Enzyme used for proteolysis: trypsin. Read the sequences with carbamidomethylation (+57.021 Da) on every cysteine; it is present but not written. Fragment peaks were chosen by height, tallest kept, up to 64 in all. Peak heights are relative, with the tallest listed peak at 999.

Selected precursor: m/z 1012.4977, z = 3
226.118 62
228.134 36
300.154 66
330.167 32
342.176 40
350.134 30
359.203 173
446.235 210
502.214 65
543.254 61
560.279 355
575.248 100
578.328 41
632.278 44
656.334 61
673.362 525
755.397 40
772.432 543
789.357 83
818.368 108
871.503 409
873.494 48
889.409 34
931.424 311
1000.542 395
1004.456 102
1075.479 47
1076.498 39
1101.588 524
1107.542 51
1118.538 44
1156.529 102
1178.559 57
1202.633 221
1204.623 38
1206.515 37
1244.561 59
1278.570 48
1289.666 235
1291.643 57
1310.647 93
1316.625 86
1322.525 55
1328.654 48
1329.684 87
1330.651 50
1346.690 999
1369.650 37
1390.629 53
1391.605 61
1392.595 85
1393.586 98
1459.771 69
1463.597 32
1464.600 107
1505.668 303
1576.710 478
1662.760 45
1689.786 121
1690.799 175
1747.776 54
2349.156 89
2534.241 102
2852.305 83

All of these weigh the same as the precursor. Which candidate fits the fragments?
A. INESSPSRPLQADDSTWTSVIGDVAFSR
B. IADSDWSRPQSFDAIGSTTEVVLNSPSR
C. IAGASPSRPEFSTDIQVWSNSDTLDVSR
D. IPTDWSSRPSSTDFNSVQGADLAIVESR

Choose B, IADSDWSRPQSFDAIGSTTEVVLNSPSR. Ion types: b and y; matched: 1 for A, 21 for B, 0 for C and 1 for D.

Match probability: 99%
Peak annotations:
y_13	1346.690
y_7	772.432
y_6	673.362
y_10	1101.588
b_14	1576.710
y_8	871.503
y_9	1000.542
y_5	560.279
b_8	931.424
b_13	1505.668
y_12	1289.666
y_11	1202.633
y_4	446.235
b_15 13C	1690.799
y_3	359.203
b_15	1689.786
y_23	2534.241
b_10	1156.529
int PQSFD	575.248
y_24-NH3^2+	1316.625
y_14	1459.771
b_3	300.154
b_5	502.214
int PQ	226.118
y_5-NH3	543.254
y_6-NH3	656.334
b_12	1390.629
y_3-NH3	342.176
y_7-NH3	755.397
int LN	228.134
int TEV	330.167
int SFD	350.134